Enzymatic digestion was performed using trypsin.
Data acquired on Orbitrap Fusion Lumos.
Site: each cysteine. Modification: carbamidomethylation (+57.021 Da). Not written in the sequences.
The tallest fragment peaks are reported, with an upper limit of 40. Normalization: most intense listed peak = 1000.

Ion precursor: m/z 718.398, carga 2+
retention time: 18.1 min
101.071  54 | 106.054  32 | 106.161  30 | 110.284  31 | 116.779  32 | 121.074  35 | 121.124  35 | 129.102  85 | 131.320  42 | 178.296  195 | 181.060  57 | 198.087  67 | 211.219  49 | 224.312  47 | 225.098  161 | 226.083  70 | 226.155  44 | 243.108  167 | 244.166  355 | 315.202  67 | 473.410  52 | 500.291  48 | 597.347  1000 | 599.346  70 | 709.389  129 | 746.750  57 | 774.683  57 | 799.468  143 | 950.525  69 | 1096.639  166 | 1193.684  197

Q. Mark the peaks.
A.
101.071	a1
129.102	y1-H2O
225.098	b2-H2O
226.083	b2-NH3
226.155	y2-H2O
243.108	b2
244.166	y2
315.202	y3
597.347	y12 2+
599.346	y6
709.389	precursor-H2O 2+
799.468	y8
1096.639	y11
1193.684	y12

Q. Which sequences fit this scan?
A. QNPPTVTVVNAAPK
Conf.: high, 99%

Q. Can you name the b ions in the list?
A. b2.

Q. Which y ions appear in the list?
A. y2, y3, y6, y8, y11 and y12.

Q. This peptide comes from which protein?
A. Ubinuclein-2 (ubn2.L, A0A974D4G4), residues 335 to 348.